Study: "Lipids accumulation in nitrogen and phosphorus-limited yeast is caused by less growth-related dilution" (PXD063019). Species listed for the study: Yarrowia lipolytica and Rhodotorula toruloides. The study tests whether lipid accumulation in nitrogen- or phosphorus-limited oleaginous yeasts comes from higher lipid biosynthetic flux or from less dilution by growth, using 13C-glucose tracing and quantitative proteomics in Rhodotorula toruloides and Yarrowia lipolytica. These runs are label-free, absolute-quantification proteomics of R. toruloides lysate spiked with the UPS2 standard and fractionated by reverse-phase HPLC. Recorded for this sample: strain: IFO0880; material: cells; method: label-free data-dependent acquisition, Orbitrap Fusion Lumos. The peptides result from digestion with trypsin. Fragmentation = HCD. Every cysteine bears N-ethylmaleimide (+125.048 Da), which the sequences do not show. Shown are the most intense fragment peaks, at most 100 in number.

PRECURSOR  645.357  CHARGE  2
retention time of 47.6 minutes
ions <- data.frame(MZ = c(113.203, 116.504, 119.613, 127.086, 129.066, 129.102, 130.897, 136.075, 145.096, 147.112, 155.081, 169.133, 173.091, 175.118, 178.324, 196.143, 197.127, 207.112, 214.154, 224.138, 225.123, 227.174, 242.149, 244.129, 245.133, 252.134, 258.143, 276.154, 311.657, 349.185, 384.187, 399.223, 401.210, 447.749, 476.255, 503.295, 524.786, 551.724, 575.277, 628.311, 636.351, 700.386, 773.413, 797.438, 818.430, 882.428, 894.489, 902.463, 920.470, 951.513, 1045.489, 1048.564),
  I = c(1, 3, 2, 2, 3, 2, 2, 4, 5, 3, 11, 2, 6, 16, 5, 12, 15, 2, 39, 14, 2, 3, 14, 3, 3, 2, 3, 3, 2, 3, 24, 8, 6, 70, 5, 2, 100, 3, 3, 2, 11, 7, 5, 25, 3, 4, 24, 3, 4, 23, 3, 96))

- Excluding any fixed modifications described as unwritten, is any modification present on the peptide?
  Modifications to report: none.

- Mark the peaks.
  127.09 (int(PG-CO)), 129.10 (y1-H2O), 147.11 (y1), 155.08 (int(PG)), 214.15 (a2), 224.14 (b2-H2O), 225.12 (b2-NH3), 242.15 (b2), 252.13 (int(PGP)), 258.14 (y2-H2O), 276.15 (y2), 349.19 (int(PGPP)), 399.22 (y7^2), 447.75 (y8^2), 476.26 (y9^2), 524.79 (y10^2), 575.28 (int(PGPPPE)), 636.35 (prec-H2O^2), 700.39 (y6), 797.44 (y7), 894.49 (y8), 951.51 (y9), 1048.56 (y10)

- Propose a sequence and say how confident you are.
  QLPGPPPEVVEK - 99%

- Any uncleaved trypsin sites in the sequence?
  None.